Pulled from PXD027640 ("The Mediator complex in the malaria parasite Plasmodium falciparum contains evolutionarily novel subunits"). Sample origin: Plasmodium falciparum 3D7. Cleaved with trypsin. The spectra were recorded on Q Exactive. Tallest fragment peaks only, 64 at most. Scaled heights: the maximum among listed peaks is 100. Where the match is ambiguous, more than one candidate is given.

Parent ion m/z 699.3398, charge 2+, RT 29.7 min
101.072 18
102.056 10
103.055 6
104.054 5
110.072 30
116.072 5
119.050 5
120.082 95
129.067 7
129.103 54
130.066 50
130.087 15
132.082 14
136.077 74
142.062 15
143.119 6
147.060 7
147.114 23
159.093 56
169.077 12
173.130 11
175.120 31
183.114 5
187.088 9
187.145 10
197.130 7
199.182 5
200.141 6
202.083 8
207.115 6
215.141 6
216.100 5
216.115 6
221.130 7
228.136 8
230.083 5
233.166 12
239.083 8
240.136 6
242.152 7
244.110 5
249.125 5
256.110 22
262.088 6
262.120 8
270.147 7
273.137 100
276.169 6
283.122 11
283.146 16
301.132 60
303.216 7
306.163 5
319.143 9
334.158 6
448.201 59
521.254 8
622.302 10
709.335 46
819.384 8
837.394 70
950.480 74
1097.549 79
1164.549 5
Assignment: NWFIQSTC(+71.04)ATR, low
Measured neutral mass: 1396.665 Da
Fragment assignments: {"175.120": "y1", "276.169": "y2", "521.254": "y4", "622.302": "y5", "709.335": "y6", "837.394": "y7", "950.480": "y8", "1097.549": "y9", "301.132": "b2", "448.201": "b3", "819.384": "y7-H2O", "283.122": "b2-H2O", "273.137": "a2", "216.100": "QS internal", "242.152": "IQ internal", "306.163": "WF-CO internal", "334.158": "WF internal", "101.072": "immonium Q", "120.082": "immonium F", "159.093": "immonium W"}